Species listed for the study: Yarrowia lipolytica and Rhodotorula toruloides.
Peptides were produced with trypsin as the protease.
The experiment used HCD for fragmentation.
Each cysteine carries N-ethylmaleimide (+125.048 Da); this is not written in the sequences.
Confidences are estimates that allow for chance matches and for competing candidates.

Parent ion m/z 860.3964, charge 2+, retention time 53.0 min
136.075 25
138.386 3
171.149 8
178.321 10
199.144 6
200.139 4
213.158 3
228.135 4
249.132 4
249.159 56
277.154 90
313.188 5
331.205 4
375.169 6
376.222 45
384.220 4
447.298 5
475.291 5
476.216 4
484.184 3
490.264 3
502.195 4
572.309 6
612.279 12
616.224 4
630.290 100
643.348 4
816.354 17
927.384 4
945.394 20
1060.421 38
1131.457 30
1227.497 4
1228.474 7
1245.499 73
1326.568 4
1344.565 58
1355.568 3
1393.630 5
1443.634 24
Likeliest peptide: YLVVNADEGEPGTCK
How sure: 0.99
Theoretical neutral mass: 1718.7822 Da | Mass error: -2.3 ppm | Bond coverage: 10 of 14 | Observed mass: 1718.778 Da
Fragment annotation: y2 375.169, y3 476.216, y5 630.290, y7 816.354, y8 945.394, y9 1060.421, y10 1131.457, y11 1245.499, y12 1344.565, y13 1443.634, b2 277.154, b3 376.222, b4 475.291, y5-H2O 612.279, y8-H2O 927.384, y11-H2O 1227.497, y11-NH3 1228.474, y12-H2O 1326.568, b5-NH3 572.309, b6-NH3 643.348, a2 249.159, a4 447.298, int VV-CO 171.149, int VV 199.144, int LV 213.158, int VVN 313.188, int VVNA 384.220, int PGTC 484.184, Imm-Y 136.075